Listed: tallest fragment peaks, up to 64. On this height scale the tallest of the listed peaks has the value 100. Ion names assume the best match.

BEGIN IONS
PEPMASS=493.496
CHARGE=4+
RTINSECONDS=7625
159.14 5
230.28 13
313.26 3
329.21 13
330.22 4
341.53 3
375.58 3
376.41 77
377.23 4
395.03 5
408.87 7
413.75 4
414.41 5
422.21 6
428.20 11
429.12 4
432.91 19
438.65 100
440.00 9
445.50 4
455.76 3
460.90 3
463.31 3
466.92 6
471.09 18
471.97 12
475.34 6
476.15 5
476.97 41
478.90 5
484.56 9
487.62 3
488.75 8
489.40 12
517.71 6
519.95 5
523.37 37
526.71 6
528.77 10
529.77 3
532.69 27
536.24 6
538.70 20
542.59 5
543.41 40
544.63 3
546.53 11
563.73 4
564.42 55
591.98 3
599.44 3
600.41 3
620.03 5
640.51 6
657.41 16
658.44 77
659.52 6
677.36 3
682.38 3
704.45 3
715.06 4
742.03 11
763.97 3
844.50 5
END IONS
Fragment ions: 376.41 y1 +K(tmt); 489.40 y2 +L; 546.53 y3 +G; 528.77 y7++; 564.42 y8++ +A; 657.41 y9++ +W; 715.06 y10++ +D; 329.21 b1 +(tmt)-V; 428.20 b2 +V; 543.41 b3 +D; 658.44 b4 +D; 844.50 b5 +W; 742.03 b11++; 159.14 immonium W; 377.23 y1 iso1; 429.12 b2 iso1; 659.52 b4 iso1
Matches:
#1 (tmt)-VVDDWANDGWGLK(tmt) plus a calcium ion in place of two protons (+37.947 Da), site not determined [good, 90%]
Organism: Mus musculus | Neutral mass: 1969.955 Da

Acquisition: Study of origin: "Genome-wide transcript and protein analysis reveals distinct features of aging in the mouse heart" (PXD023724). This sample is of Mus musculus origin. Recorded for this sample: strain: Diversity Outbred; material: heart; mixed in run: 10 mice of ages 6, 12 and 18 months, both sexes. Protease: trypsin. Instrument and fragmentation method: Orbitrap Fusion, CID. Fragment masses are of low resolution, good to about 0.5 m/z.